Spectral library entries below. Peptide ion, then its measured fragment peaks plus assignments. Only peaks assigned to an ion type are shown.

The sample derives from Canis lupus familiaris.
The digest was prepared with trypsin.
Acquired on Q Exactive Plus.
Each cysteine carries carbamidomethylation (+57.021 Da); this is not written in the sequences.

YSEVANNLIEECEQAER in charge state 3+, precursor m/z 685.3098
171.112 = 6 (internal-VA)
175.119 = 41 (y1)
186.087 = 6 (internal-AN)
199.071 = 8 (internal-SE-H2O)
217.082 = 6 (internal-SE)
223.107 = 13 (a2)
228.134 = 6 (internal-NL)
229.093 = 9 (internal-NN)
233.093 = 11 (b2-H2O)
241.082 = 7 (internal-EE-H2O)
251.102 = 10 (b2)
259.093 = 5 (internal-EE)
262.086 = 5 (internal-EC-CO)
290.081 = 8 (internal-EC)
300.130 = 10 (internal-ANN)
304.161 = 11 (y2)
316.151 = 7 (internal-SEV)
342.178 = 8 (internal-NNL)
375.198 = 20 (y3)
380.147 = 13 (b3)
413.217 = 8 (internal-ANNL)
414.198 = 8 (internal-EVAN)
418.138 = 5 (internal-CEQ)
479.215 = 9 (b4)
503.257 = 28 (y4)
632.300 = 21 (y5)
664.291 = 7 (b6)
778.333 = 19 (b7)
792.330 = 40 (y6)
874.398 = 5 (b8-NH3)
891.416 = 9 (b8)
921.373 = 44 (y7)
1050.416 = 100 (y8)
1163.499 = 37 (y9)
How sure: 99%